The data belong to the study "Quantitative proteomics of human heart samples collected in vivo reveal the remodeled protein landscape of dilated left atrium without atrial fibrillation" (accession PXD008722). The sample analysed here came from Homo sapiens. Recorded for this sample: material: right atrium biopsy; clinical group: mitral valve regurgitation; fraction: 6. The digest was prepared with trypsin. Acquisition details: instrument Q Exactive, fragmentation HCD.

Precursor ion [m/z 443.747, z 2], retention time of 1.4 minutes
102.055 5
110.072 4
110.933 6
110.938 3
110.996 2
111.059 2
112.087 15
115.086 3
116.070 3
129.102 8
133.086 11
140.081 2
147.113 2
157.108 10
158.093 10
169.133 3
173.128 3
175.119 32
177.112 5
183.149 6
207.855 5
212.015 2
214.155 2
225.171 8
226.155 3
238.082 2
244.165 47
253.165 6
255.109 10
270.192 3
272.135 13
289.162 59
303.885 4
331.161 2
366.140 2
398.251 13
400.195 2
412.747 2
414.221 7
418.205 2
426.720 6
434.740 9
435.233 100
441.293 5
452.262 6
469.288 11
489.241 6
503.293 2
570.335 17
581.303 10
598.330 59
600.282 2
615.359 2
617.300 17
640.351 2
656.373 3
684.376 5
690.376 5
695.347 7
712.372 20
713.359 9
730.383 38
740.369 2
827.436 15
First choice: RLQAENR (99%)
Modified residues: none
Calculated mass: 885.4781 Da
Intensity explained: 71%
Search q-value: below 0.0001
Protein match: Coiled-coil domain-containing protein 85B (CCDC85B, Q15834)
Taxon: Homo sapiens
Assigned peaks:
E immonium: 102.055
R-NH3 immonium: 112.087
y1-H2O: 157.108
y1-NH3: 158.093
y1: 175.119
b2-NH3: 253.165
b2: 270.192
y2-NH3: 272.135
y2: 289.162
b3: 398.251
y3-H2O: 400.195
y3: 418.205
precursor-H2O 2+: 434.740
precursor-NH3 2+: 435.233
a4: 441.293
b4-NH3: 452.262
b4: 469.288
y4: 489.241
a5: 570.335
b5-NH3: 581.303
b5: 598.330
y5: 617.300
a6: 684.376
b6-NH3: 695.347
b6: 712.372
y6-NH3: 713.359
y6: 730.383